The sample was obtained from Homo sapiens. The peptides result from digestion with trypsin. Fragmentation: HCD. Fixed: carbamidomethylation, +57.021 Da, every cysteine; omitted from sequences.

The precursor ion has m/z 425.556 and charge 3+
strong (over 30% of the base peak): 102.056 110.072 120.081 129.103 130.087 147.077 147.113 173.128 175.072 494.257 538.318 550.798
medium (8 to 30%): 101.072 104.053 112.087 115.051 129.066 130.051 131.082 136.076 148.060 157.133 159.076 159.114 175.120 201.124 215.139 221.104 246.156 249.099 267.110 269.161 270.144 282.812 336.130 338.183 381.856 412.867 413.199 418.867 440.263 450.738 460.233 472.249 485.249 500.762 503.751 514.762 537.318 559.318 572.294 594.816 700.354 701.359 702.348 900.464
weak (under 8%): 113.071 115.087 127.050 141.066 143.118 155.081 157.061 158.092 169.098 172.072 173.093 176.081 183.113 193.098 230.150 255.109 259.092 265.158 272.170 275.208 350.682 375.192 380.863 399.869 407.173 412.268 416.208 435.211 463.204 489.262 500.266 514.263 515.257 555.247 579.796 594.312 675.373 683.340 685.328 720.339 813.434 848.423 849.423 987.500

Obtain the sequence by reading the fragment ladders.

The precursor appears at m/z 425.556 with charge 3+; its neutral mass is 1273.646 Da.

Starting from water plus a proton (19.018), the y series reads from the C-terminus:
y1 147.113: +128.095 = K
y2 275.208: +128.095 = K
y3 412.268: +137.060 = H
y4 572.294: +160.026 = C(+57.02)
y5 700.354: +128.060 = Q
y6 813.434: +113.080 = L/I
y7 900.464: +87.030 = S
y8 987.500: +87.036 = S
Spacing between the final y ion and MH+: 287.15 = tentatively M + R, order unknown

Reading from the N-terminal end, the b series starts at a proton (1.007):
b2 175.072: +174.065 = a gap consistent with S + S
b4 375.192: +200.120 = tentatively L/I + S, or T + V, order unknown

b 175.072 plus y 987.500 differs from the neutral mass plus two protons by 113.09 = L/I

So far the sequence reads [174.065 Da]LSSLQCHKK, with masses in place of the unread parts. L is written for L/I.

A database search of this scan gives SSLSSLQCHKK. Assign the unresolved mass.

The gap of 174.065 is SS, calculated 174.064.
Its calculated mass is 1273.645 Da, and the precursor gives 1273.646.

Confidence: almost certain, 99%
Fragment matches:
* 101.072 = imm Q
* 110.072 = imm H
* 129.103 = y1-H2O
* 130.087 = y1-NH3
* 147.077 = a2
* 147.113 = y1
* 157.061 = b2-H2O
* 175.072 = b2
* 270.144 = b3-H2O
* 275.208 = y2
* 350.682 = y5^2+
* 375.192 = b4
* 412.268 = y3
* 450.738 = y7^2+
* 485.249 = y8-H2O^2+
* 494.257 = y8^2+
* 550.798 = y9^2+
* 572.294 = y4
* 594.312 = y10^2+
* 594.816 = y10^2+ M+1
* 683.340 = y5-NH3
* 700.354 = y5
* 813.434 = y6
* 900.464 = y7
* 987.500 = y8